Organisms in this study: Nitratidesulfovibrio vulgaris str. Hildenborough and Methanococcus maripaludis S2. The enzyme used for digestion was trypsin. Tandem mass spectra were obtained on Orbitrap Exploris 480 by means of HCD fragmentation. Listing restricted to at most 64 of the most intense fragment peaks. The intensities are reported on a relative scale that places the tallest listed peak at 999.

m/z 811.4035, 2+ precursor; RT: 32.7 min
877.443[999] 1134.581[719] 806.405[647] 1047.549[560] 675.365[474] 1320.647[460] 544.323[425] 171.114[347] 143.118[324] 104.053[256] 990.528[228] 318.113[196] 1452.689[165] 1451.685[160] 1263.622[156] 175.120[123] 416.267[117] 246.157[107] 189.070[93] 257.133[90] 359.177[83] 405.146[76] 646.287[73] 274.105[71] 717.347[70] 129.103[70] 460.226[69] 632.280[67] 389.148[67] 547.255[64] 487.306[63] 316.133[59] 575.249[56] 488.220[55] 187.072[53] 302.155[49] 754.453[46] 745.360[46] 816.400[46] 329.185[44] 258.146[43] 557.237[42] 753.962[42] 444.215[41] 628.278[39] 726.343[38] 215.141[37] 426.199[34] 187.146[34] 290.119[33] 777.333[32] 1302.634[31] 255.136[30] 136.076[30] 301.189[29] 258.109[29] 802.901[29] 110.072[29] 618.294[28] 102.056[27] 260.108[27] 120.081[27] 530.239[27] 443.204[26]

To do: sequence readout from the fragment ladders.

Given a precursor m/z of 811.4035 and a charge of 2+, the neutral mass equals 1620.792 Da.

y series from the C-terminal end, starting value H2O + H+ (19.018):
y1 175.120: +156.102 = R
y2 246.157: +71.037 = A
y4 416.267: +170.110 = possibly A + V, or G + L/I (order not shown)
y5 487.306: +71.039 = A
y6 544.323: +57.017 = G
y7 675.365: +131.042 = M
y8 806.405: +131.040 = M
y9 877.443: +71.038 = A
y10 990.528: +113.085 = L/I
y11 1047.549: +57.021 = G
y12 1134.581: +87.032 = S
y13 1263.622: +129.041 = E
y14 1320.647: +57.025 = G
y15 1451.685: +131.038 = M
Subtract the last y ion from the whole peptide (MH+): 170.11 = possibly A + V, or G + L/I (order not shown)

Starting from a proton (1.007), the b series reads from the N-terminus:
b2 171.114: +170.107 = possibly A + V, or G + L/I (order not shown)
b3 302.155: +131.041 = M
b4 359.177: +57.022 = G
b5 488.220: +129.043 = E
b6 575.249: +87.029 = S
b7 632.280: +57.031 = G
b8 745.360: +113.080 = L/I
b9 816.400: +71.040 = A

These steps get as far as [170.107]MGESGLAMMGA[170.110]AR, leaving the gaps open. I and L are not distinguished.

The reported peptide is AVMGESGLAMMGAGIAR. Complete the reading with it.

AV weighs 170.106, for the gap of 170.107.
GI weighs 170.106, for the gap of 170.110.
Peptide mass: 1620.779 Da (calculated).

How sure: secure, 99%
What each peak is:
102.056 immonium E
104.053 immonium M
143.118 a2
171.114 b2
175.120 y1
187.072 internal GE
189.070 internal MG
246.157 y2
258.146 internal SGL
260.108 internal MGA
274.105 internal GES
302.155 b3
318.113 internal MGE
329.185 internal SGLA
359.177 b4
405.146 internal MGES
416.267 y4
460.226 a5
487.306 y5
488.220 b5
544.323 y6
547.255 a6
557.237 b6-H2O
575.249 b6
632.280 b7
675.365 y7
717.347 y15-H2O++
726.343 y15++
745.360 b8
806.405 y8
816.400 b9
877.443 y9
990.528 y10
1047.549 y11
1134.581 y12
1263.622 y13
1302.634 y14-H2O
1320.647 y14
1451.685 y15
1452.689 y15 isotope